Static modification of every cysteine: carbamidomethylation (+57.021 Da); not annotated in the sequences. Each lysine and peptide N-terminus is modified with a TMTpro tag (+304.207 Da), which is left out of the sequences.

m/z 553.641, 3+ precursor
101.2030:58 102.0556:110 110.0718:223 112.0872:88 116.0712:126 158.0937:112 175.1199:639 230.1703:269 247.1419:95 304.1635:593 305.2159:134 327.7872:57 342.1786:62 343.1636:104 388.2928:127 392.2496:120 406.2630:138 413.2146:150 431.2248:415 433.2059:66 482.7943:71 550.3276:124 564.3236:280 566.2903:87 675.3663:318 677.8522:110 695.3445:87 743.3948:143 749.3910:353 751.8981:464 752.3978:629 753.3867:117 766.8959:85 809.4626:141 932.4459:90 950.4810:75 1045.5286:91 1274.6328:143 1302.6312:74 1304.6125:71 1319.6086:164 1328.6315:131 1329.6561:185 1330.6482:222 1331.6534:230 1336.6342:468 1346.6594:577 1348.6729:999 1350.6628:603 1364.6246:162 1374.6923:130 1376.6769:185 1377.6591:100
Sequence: TCEKVEER - 0.99
Calculated monoisotopic mass: 1657.8955 Da
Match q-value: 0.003
Protein match: Cytoplasmic dynein 1 heavy chain 1 (Dync1h1, Q9JHU4)
Residues: 789-796
Protein's organism: Mus musculus
Observed mass: 1657.901 Da
Marked peaks:
175.12: y1 +R
304.16: y2 +E
433.21: y3 +E
482.79: y5 2+ +KV
406.26: b1 +T
566.29: b2 +C
695.34: b3 +E
564.32: b4 2+ +K
158.09: y1-NH3
102.06: Imm-E
112.09: Imm-R-NH3
305.22: intact tag

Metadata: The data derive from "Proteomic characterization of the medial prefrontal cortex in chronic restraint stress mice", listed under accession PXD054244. Taxonomy: Mus musculus. Recorded for this sample: material: medial prefrontal cortex. Enzyme: trypsin. Note that the instrument was Orbitrap Fusion Lumos.